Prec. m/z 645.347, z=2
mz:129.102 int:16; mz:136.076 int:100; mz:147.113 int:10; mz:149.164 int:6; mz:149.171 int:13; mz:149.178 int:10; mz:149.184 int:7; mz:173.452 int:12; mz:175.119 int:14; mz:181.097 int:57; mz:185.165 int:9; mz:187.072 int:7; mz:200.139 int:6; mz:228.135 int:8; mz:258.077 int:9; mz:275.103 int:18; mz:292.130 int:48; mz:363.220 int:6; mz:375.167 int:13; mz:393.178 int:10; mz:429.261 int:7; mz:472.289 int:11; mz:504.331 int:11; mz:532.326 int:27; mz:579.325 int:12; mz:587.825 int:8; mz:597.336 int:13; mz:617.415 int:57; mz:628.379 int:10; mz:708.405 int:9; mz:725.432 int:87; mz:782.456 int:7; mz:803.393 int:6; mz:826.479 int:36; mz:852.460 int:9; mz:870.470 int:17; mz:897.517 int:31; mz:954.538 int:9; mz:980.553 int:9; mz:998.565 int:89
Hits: {"YQTATPPRLDK": 0.99}
Explained intensity: 60%
Bond coverage: 6 of 10
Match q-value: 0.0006
Protein match: tRNA uridine 5-carboxymethylaminomethyl modification enzyme MnmG 1 (mnmG1, Q8RHA1)
Position in protein: 205-215
Species: Fusobacterium nucleatum
Measured neutral mass: 1288.679 Da
Interpreted peaks:
mz:129.102 int:16 "y1-H2O"; mz:136.076 int:100 "imm. Y"; mz:147.113 int:10 "y1"; mz:149.164 int:6 "unknown"; mz:149.171 int:13 "unknown"; mz:149.178 int:10 "unknown"; mz:149.184 int:7 "unknown"; mz:173.452 int:12 "unknown"; mz:175.119 int:14 "unknown"; mz:181.097 int:57 "unknown"; mz:185.165 int:9 "unknown"; mz:187.072 int:7 "unknown"; mz:200.139 int:6 "unknown"; mz:228.135 int:8 "unknown"; mz:258.077 int:9 "unknown"; mz:275.103 int:18 "b2-NH3"; mz:292.130 int:48 "b2"; mz:363.220 int:6 "y6++"; mz:375.167 int:13 "b3-H2O"; mz:393.178 int:10 "b3"; mz:429.261 int:7 "unknown"; mz:472.289 int:11 "unknown"; mz:504.331 int:11 "unknown"; mz:532.326 int:27 "unknown"; mz:579.325 int:12 "internal PPRLD"; mz:587.825 int:8 "unknown"; mz:597.336 int:13 "unknown"; mz:617.415 int:57 "unknown"; mz:628.379 int:10 "y5"; mz:708.405 int:9 "y6-NH3"; mz:725.432 int:87 "y6"; mz:782.456 int:7 "unknown"; mz:803.393 int:6 "unknown"; mz:826.479 int:36 "y7"; mz:852.460 int:9 "unknown"; mz:870.470 int:17 "unknown"; mz:897.517 int:31 "y8"; mz:954.538 int:9 "unknown"; mz:980.553 int:9 "y9-H2O"; mz:998.565 int:89 "y9"

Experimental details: The sample was taken from Fusobacterium nucleatum subsp. nucleatum ATCC 23726. Sample details: strain: ATCC 23726; material: cells; genome: NZ_CP028109.1. Digestion of the proteins employed trypsin. For these measurements the instrument was Orbitrap Fusion and fragmentation was done by HCD.